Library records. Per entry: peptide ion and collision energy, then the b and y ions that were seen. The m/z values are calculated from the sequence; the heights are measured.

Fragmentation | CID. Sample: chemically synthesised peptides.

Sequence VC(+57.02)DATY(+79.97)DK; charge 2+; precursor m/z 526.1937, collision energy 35
260.106 230 b2
262.140 40 y2
303.612 100 y4(2+)
375.133 150 b3
446.170 60 b4
476.660 340 y7(2+)
505.169 190 y3
547.218 40 b5
606.217 150 y4
677.254 240 y5
790.248 40 b6
792.281 999 y6
905.275 60 b7
952.312 70 y7

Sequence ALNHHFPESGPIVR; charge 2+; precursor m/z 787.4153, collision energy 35
436.230 60 b4
484.324 20 y4
541.346 30 y5
545.757 120 b10(2+)
569.804 70 y10(2+)
573.289 190 b5
628.378 150 y6
638.333 130 y11(2+)
650.825 20 b12(2+)
695.355 90 y12(2+)
700.359 10 b13(2+)
720.358 410 b6
751.897 20 y13(2+)
757.420 60 y7
854.473 999 y8
946.453 70 b8
1001.541 639 y9
1033.485 10 b9
1090.506 10 b10
1138.600 360 y10
1187.559 20 b11
1275.659 10 y11
1300.643 10 b12
1399.712 40 b13

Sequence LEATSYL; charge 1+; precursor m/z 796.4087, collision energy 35
243.134 69 b2
295.165 69 y2
314.171 92 b3
382.197 23 y3
415.219 138 b4
483.245 92 y4
502.251 172 b5
554.282 241 y5
665.314 999 b6
683.325 184 y6

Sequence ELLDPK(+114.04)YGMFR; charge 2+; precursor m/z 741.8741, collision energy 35
243.134 40 b2
322.187 30 y2
356.218 20 b3
453.228 70 y3
458.229 20 y6(2+)
471.245 60 b4
506.755 999 y7(2+)
510.249 140 y4
515.764 10 b8(2+)
564.269 170 y8(2+)
568.298 20 b5
620.811 130 y9(2+)
654.818 40 b10(2+)
673.313 140 y5
677.353 50 y10(2+)
810.436 20 b6
915.451 20 y6
973.499 30 b7
1012.503 420 y7
1127.530 160 y8
1161.561 10 b9
1240.614 30 y9

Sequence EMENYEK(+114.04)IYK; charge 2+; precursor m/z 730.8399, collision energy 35
261.090 170 b2
310.176 460 y2
390.133 509 b3
423.260 410 y3
479.256 20 y6(2+)
504.176 80 b4
519.714 140 b7(2+)
536.277 240 y7(2+)
576.255 240 b8(2+)
600.798 460 y8(2+)
657.787 60 b9(2+)
665.398 999 y4
666.319 330 y9(2+)
667.239 200 b5
794.441 839 y5
796.282 70 b6
957.504 470 y6
1038.420 80 b7
1071.547 450 y7
1151.504 200 b8
1200.589 250 y8
1314.567 200 b9